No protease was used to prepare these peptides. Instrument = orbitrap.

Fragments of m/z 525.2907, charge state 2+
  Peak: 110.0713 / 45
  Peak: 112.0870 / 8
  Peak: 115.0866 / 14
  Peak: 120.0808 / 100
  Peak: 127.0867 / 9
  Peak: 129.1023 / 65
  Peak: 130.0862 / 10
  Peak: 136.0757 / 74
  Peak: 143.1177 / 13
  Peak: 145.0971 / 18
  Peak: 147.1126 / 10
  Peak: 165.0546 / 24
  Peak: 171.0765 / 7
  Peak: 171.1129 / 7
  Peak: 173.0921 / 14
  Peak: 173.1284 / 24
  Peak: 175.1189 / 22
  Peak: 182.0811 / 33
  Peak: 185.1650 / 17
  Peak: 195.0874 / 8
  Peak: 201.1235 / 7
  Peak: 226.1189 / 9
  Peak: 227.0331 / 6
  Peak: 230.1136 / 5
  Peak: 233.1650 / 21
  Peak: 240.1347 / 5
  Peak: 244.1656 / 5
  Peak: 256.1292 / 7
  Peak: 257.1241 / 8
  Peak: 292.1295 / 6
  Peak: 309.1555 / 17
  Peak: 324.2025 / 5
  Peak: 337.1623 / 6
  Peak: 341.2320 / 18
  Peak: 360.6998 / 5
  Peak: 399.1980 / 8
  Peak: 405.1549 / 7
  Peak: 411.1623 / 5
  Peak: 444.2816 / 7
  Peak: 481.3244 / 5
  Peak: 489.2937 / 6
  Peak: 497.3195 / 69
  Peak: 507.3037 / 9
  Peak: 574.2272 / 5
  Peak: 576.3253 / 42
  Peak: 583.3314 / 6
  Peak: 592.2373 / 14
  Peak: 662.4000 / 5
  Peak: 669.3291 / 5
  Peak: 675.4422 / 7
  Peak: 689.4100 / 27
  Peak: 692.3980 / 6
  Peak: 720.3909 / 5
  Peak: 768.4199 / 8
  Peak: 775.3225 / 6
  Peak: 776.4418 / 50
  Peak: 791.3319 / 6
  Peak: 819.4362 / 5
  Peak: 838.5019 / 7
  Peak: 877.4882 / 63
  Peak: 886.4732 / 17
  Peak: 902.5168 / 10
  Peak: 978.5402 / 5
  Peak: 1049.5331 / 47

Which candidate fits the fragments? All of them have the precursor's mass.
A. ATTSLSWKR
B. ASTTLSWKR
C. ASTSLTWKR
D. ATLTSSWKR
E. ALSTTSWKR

A

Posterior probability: 0.99
Assignments: 175.1189 is y1 | 489.2937 is y3 | 576.3253 is y4 | 689.4100 is y5 | 776.4418 is y6 | 877.4882 is y7 | 978.5402 is y8 | 173.0921 is b2 | 256.1292 is b3-18 | 145.0971 is a2 | 112.0870 is Imm-R-17